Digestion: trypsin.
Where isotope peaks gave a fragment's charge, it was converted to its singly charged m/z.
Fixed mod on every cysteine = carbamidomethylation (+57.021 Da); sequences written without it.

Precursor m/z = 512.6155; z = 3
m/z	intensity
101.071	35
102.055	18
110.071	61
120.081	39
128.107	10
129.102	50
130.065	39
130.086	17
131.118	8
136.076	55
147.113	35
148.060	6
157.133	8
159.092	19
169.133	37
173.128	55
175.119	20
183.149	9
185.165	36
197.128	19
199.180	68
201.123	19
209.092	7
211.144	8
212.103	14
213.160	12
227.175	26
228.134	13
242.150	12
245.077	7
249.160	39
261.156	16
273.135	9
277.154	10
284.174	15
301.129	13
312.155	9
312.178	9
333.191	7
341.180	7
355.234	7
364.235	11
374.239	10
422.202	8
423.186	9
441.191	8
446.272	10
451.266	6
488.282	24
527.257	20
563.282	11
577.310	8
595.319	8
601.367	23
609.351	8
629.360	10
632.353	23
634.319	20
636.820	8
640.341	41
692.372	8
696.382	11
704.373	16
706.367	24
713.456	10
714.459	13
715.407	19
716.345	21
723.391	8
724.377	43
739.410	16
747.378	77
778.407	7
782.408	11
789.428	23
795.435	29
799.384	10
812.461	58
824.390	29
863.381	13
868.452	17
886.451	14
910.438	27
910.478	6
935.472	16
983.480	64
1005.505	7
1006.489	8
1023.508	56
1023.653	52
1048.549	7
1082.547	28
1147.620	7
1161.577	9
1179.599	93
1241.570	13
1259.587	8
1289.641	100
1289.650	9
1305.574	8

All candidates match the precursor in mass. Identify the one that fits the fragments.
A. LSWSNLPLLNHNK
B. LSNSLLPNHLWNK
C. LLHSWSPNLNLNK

Candidate C: LLHSWSPNLNLNK.

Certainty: 0.99
Peaks accounted for:
ion	m/z
immonium H	110.071
y1-18	129.102
y1-17	130.086
y1	147.113
immonium W	159.092
a2	199.180
b2	227.175
y2	261.156
b3	364.235
y3	374.239
b4	451.266
y4	488.282
y5	601.367
a6	696.382
b6-18	706.367
y6	715.407
b6	724.377
y7-17	795.435
y7	812.461
b8	935.472
b9	1048.549